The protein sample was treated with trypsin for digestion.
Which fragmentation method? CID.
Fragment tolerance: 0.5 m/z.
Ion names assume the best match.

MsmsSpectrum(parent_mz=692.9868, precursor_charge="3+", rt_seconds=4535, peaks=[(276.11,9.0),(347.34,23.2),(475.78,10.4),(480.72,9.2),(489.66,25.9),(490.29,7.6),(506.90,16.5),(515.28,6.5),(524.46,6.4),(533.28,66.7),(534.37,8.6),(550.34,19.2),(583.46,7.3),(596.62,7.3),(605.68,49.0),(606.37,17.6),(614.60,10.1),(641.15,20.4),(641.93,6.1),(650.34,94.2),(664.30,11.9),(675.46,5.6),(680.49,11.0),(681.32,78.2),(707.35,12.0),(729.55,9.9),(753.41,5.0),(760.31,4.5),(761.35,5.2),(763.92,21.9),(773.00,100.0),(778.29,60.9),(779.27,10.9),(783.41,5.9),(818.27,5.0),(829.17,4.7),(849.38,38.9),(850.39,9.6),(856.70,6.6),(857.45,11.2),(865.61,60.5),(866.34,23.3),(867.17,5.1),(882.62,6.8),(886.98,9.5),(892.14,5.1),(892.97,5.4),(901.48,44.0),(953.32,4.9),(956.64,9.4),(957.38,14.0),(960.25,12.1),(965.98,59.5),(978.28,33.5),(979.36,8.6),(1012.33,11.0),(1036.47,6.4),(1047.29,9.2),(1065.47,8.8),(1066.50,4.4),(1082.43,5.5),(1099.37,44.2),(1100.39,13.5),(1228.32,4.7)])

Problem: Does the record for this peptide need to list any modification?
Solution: Yes, report oxidation on M6.

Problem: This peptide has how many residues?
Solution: Residues: 17.

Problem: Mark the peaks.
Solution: 276.11 [y2 +EK] | 347.34 [y3 +A] | 533.28 [y4 +W] | 664.30 [y5 +M] | 778.29 [y6 +N] | 849.38 [y7 +A] | 1012.33 [y8 +Y] | 506.90 [y8++] | 1099.37 [y9 +S] | 550.34 [y9++] | 680.49 [y11++ +FI] | 818.27 [y13++ +EM(ox)] | 882.62 [y14++ +Q] | 978.28 [b8] | 489.66 [b8++] | 1065.47 [b9 +S] | 614.60 [b10++ +Y] | 650.34 [b11++ +A] | 707.35 [b12++ +N] | 773.00 [b13++ +M] | 866.34 [b14++ +W] | 901.48 [b15++ +A] | 965.98 [b16++ +E] | 515.28 [y4-H2O] | 760.31 [y6-H2O] | 761.35 [y6-NH3] | 1082.43 [y9-NH3] | 480.72 [b8-H2O++] | 524.46 [b9-H2O++] | 605.68 [b10-H2O++] | 763.92 [b13-H2O++] | 534.37 [y4 13C] | 779.27 [y6 13C] | 850.39 [y7 13C] | 979.36 [b8 13C] | 1066.50 [b9 13C] | 1100.39 [y9 13C]

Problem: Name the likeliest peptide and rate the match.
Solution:
  EALQEM(ox)FISYANMWAEK	0.99